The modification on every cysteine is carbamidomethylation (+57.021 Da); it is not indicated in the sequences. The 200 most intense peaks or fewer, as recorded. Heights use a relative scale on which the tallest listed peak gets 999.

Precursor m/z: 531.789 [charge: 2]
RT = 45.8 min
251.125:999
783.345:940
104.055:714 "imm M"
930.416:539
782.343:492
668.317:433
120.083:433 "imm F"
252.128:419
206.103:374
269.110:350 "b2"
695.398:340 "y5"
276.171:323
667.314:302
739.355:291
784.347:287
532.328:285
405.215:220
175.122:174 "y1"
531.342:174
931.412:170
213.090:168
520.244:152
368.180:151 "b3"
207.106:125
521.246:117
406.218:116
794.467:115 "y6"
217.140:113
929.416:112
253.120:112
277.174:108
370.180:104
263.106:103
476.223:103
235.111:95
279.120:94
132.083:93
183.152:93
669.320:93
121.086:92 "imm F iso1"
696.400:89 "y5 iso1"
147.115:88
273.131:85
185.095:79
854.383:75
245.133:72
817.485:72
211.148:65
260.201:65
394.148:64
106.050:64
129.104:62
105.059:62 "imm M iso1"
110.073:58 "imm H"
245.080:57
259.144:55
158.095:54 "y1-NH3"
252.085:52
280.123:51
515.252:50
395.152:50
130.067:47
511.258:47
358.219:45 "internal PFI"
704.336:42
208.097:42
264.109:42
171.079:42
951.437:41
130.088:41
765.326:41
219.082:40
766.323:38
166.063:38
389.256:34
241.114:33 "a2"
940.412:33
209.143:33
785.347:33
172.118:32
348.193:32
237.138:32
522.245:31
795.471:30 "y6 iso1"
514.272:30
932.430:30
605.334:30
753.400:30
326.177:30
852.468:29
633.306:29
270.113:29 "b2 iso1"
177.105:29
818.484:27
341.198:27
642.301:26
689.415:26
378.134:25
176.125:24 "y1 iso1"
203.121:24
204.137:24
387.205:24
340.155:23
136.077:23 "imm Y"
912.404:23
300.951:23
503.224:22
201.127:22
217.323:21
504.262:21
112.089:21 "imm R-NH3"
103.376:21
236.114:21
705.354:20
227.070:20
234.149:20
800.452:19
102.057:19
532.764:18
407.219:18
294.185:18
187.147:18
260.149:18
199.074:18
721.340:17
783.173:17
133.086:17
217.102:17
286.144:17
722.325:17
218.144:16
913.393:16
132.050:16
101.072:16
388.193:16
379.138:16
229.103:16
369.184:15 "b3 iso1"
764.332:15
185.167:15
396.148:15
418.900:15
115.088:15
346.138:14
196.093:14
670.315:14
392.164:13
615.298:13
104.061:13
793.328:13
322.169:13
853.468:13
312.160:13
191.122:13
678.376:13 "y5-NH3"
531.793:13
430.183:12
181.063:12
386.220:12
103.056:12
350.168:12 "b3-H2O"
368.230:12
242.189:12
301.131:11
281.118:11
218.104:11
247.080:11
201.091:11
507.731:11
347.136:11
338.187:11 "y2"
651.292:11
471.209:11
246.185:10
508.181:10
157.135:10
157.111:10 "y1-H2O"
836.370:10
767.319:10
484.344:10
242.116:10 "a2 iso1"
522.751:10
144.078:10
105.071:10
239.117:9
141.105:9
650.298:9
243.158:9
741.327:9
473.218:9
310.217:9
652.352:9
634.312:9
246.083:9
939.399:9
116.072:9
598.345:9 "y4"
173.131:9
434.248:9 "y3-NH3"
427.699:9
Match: MHVPFIYR
Certainty: moderate, 75%
Close rivals: none
Looks chimeric with: MFDFDETR (2+), giving y2 276.171, b2 279.120, b3 394.148, y3 405.215, y4 520.244, y5 667.314, y6 782.343, y7 929.416

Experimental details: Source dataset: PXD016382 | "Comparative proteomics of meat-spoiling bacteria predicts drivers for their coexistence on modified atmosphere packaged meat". Experimental condition: material: bacterial cells; medium: meat simulation medium; time: exponential growth phase. Proteolysis: trypsin. The measurements used Q Exactive HF-X as the mass spectrometer and HCD for fragmentation.